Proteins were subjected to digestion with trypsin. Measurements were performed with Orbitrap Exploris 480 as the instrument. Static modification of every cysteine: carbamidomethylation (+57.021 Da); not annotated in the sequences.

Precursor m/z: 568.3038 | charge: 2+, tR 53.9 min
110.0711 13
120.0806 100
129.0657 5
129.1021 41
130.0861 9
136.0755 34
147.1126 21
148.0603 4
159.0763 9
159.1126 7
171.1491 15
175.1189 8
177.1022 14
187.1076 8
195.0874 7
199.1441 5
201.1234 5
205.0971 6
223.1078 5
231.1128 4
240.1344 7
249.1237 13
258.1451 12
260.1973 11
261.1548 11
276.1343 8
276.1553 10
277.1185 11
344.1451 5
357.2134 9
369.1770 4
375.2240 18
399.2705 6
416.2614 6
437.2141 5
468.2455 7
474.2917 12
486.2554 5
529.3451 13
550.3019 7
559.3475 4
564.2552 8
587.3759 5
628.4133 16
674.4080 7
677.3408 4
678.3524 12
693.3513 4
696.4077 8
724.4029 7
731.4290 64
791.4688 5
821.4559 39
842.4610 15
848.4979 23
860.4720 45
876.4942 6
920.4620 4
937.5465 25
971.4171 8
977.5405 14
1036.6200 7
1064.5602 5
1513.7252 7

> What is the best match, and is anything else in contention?
* AGFEGSIVVEK: very strong, 99%

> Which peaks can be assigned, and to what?
147.1126 [y1+ +K]; 276.1553 [y2+ +E]; 375.2240 [y3+ +V]; 474.2917 [y4+ +V]; 587.3759 [y5+ +I]; 674.4080 [y6+ +S]; 731.4290 [y7+ +G]; 860.4720 [y8+ +E]; 1064.5602 [y10+ +GF]; 129.0657 [b2+ +AG]; 276.1343 [b3+ +F]; 129.1021 [y1-H2O+]; 130.0861 [y1-NH3+]; 258.1451 [y2-H2O+]; 357.2134 [y3-H2O+]; 842.4610 [y8-H2O+]; 171.1491 [internal-VV-CO]; 177.1022 [internal-GF-CO]; 199.1441 [internal-VV]; 201.1234 [internal-SI]; 205.0971 [internal-GF]; 249.1237 [internal-FE-CO]; 277.1185 [internal-FE]; 120.0806 [Imm-F]

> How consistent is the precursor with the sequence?
By calculation the m/z is 568.3033, which means an error of +0.8 ppm.